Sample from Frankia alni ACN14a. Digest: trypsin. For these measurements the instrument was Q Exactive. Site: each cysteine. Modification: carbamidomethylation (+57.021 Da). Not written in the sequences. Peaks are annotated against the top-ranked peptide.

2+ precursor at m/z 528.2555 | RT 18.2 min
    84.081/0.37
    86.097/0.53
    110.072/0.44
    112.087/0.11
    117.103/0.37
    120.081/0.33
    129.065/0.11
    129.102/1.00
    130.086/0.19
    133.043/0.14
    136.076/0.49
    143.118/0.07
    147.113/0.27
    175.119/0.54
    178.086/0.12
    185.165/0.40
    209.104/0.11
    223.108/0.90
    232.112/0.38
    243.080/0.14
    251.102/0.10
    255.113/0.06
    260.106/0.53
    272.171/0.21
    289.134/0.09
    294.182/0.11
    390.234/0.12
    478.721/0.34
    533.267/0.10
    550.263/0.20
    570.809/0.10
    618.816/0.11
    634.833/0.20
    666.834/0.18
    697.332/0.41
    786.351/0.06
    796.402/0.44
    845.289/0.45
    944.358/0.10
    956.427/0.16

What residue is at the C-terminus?
Lysine (K)

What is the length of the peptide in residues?
Peptide length = 8 residues.

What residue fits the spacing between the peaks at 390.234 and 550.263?
The gap equals 160.029 and corresponds to cysteine (C) with carbamidomethylation, which has a residue mass of 160.031.

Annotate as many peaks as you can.
147.11 is y1; 390.23 is y3; 550.26 is y4; 697.33 is y5; 796.40 is y6; 956.43 is y7; 478.72 is y7^2+; 260.11 is b2; 129.10 is y1-H2O; 130.09 is y1-NH3; 232.11 is a2; 84.08 is imm K-NH3; 120.08 is imm F; 133.04 is imm C(cam)

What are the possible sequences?
VCVFCKDK (firm, 99%)

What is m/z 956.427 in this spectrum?
m/z 956.427, ion y7, the last 7 residues (CVFCKDK), charge 1+.